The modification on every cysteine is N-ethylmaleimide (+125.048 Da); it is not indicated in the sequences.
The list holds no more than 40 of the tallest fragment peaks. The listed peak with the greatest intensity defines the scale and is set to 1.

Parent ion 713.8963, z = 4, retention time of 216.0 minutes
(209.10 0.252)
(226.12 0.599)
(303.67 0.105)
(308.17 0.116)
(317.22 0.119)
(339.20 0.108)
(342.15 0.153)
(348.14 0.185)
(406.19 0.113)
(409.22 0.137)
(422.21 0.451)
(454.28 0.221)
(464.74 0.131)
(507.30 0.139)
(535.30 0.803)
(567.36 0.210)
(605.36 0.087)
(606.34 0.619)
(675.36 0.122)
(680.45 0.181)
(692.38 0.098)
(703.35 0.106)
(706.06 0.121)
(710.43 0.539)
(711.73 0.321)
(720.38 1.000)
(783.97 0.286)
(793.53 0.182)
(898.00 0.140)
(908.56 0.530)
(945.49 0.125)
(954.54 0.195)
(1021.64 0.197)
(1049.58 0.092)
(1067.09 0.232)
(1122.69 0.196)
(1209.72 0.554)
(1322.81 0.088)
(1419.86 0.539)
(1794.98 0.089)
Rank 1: HAVNIANPQLCFPISTIDLLLHGLK, secure, 99%
Modified residues: only the fixed ones
Calculated monoisotopic mass: 2851.5419 Da
Error: +5.0 ppm
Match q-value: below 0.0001
Protein match: Nuclear pore complex protein Nup160 homolog (Nup160, Q9VKJ3)
Labelled peaks:
(209.10 0.252) b2
(226.12 0.599) int. PQ
(303.67 0.105) b6^2
(308.17 0.116) b3
(317.22 0.119) y3
(339.20 0.108) int. PQL
(342.15 0.153) int. LC
(348.14 0.185) ?
(406.19 0.113) ?
(409.22 0.137) b8^2
(422.21 0.451) b4
(454.28 0.221) y4
(464.74 0.131) b9-NH3^2
(507.30 0.139) a5
(535.30 0.803) b5
(567.36 0.210) y5
(605.36 0.087) y11^2
(606.34 0.619) b6
(675.36 0.122) ?
(680.45 0.181) y6
(692.38 0.098) ?
(703.35 0.106) b7-NH3
(706.06 0.121) ?
(710.43 0.539) y13^2
(711.73 0.321) y18^3
(720.38 1.000) b7
(783.97 0.286) y14^2
(793.53 0.182) y7
(898.00 0.140) y15^2
(908.56 0.530) y8
(945.49 0.125) b9
(954.54 0.195) y16^2
(1021.64 0.197) y9
(1049.58 0.092) ?
(1067.09 0.232) y18^2
(1122.69 0.196) y10
(1209.72 0.554) y11
(1322.81 0.088) y12
(1419.86 0.539) y13
(1794.98 0.089) y15

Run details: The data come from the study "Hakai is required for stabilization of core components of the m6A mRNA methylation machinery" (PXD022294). Organism: Drosophila melanogaster. Sample conditions: strain: S2R+; material: cells; genotype: control knockdown (lacZ dsRNA). For digestion, trypsin was used. Mass spectrometer: Q Exactive Plus. Fragmentation method: HCD.